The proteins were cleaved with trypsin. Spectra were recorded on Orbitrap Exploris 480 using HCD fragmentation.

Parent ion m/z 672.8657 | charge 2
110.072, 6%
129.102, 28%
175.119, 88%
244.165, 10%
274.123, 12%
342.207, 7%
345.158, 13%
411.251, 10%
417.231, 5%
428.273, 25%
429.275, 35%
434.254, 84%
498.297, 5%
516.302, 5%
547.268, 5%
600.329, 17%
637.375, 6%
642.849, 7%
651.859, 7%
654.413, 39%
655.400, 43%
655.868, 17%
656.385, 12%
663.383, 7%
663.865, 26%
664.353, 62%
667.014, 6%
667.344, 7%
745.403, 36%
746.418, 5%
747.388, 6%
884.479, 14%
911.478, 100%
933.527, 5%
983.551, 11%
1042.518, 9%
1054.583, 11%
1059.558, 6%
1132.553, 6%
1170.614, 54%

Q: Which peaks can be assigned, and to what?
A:
- 175.119: y(1) +R
- 434.254: y(3) +MK
- 745.403: y(6) +PVD
- 274.123: b(3) +ACV
- 345.158: b(4) +A
- 600.329: b(6) +VR
- 911.478: b(9) +PVD
- 1042.518: b(10) +M
- 1170.614: b(11) +K
- 417.231: y(3)-NH3
- 884.479: y(7)-NH3
- 983.551: y(8)-NH3
- 1054.583: y(9)-NH3
- 663.865: precursor-H2O^2
- 664.353: precursor-NH3^2

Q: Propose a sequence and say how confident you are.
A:
* ACVAVRPVDMKR: 0.99

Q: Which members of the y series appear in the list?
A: y1, y3 and y6.

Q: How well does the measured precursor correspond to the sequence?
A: Theory gives m/z 672.8656; the error is then +0.2 ppm.

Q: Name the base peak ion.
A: The signal at m/z 911.478 is annotated b(9): the first 9 residues (ACVAVRPVD), charge 1+.

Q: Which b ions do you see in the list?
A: b3, b4, b6, b9, b10 and b11.